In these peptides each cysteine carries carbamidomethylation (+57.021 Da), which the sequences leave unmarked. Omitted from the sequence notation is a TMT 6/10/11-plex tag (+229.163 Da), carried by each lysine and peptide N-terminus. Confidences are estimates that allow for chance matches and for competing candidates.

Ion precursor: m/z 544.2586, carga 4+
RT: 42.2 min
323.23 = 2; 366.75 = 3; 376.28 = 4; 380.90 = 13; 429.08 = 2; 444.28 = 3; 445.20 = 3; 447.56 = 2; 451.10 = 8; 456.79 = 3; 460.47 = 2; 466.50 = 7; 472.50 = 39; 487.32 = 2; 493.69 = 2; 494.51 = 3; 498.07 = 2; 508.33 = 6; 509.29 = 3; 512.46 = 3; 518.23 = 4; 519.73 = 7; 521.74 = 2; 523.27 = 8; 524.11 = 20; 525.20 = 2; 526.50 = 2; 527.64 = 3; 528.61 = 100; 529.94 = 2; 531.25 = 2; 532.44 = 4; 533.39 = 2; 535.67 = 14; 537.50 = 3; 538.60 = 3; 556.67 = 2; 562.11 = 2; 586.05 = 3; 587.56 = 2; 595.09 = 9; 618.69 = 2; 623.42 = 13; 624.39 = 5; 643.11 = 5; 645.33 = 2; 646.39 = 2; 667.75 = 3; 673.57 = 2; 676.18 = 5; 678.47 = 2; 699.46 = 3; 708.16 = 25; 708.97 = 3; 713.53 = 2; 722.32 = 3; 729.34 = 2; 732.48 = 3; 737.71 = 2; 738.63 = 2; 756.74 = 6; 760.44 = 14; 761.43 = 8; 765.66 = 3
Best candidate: MYVHPESPNTGSHWM[Oxidation]R 0.99
Modified residues: oxidation on M15 | Matched intensity: 37% | Cleavages seen: 6 of 15 | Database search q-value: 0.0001 | Protein: Eomesodermin homolog (EOMES, O95936) | Location: 349-364 | Species: Homo sapiens | Measured neutral mass: 2173.005 Da
Peak assignments:
m/z 380.90: b4++
m/z 472.50: y12+++
m/z 508.33: y3+
m/z 524.11: b2+
m/z 525.20: b2+ iso1
m/z 595.09: y10++
m/z 623.42: b3+
m/z 624.39: b3+ iso1
m/z 645.33: y4+
m/z 708.16: y12++
m/z 760.44: b4+
m/z 761.43: b4+ iso1

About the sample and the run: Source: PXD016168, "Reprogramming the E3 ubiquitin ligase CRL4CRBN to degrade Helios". The sample under study is from Homo sapiens. The sample: run type: fraction series; strain: Jurkat; material: cells; health: T-cell acute lymphoblastic leukemia cell line; time: 4 hours; tmt channels: vehicle (DMSO) x3, ALV1 1 µM, ALV2 1 µM; fraction: 19. Protease used: trypsin. Recorded with CID fragmentation (instrument: Orbitrap Fusion Lumos). The fragment scans are low resolution (about ±0.5 m/z).